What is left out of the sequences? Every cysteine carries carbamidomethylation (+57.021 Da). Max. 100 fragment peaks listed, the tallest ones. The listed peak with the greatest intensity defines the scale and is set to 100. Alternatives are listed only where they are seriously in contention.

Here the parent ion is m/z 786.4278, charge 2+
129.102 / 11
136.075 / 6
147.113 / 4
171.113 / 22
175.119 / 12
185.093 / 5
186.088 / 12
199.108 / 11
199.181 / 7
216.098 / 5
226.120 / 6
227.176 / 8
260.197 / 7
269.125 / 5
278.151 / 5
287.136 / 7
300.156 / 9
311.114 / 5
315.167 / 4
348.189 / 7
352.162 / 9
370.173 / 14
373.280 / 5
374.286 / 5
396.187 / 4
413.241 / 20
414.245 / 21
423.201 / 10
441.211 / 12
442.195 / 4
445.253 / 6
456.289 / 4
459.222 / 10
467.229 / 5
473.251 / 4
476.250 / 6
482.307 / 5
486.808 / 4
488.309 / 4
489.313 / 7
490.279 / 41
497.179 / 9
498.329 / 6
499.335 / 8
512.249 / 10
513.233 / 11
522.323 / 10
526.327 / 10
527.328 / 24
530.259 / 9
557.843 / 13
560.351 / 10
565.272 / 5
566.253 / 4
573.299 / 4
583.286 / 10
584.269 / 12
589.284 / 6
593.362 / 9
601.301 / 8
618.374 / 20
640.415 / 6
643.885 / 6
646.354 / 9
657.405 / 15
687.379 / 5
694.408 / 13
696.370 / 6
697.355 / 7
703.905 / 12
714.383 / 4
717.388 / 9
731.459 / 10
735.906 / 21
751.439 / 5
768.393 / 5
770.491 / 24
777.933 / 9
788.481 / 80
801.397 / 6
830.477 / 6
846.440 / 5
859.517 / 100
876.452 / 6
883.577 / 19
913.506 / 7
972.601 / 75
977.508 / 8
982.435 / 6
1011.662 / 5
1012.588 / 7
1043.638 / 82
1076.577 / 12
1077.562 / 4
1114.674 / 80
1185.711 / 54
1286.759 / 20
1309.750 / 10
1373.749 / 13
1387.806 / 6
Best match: TPPTVVM(+15.99)LAGLQGSGK, good, 90%
Calculated monoisotopic mass: 1570.8389 Da
Protein: Signal recognition particle protein (ffh, P9WGD7)
Measured neutral mass: 1570.841 Da
Order not fixed by the main ion series: P3-V5, G10-L11, G13-G15
Identified fragments: 129.10 (y1-H2O), 147.11 (y1), 171.11 (a2), 199.11 (b2), 278.15 (b3-H2O), 348.19 (y4), 459.22 (y5-NH3), 476.25 (y5), 646.35 (y7), 687.38 (y14^2), 703.91 (y15-CH4SO^2), 717.39 (y8), 735.91 (y15^2), 830.48 (y9), 977.51 (y10), 1012.59 (y11-CH4SO), 1076.58 (y11), 1309.75 (y14-CH4SO), 1373.75 (y14)
Probable co-eluting peptide: LTDDDKLLVLAQAR, 2+, precursor 785.94. Ions: 175.12 (y1), 445.25 (y4), 657.41 (y6), 770.49 (y7), 801.40 (b7), 883.58 (y8)

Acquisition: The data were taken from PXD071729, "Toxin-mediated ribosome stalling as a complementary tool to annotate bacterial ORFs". Sample source (organism): Mycobacterium tuberculosis H37Rv. Digestion of the proteins employed trypsin. Which instrument? Orbitrap Eclipse.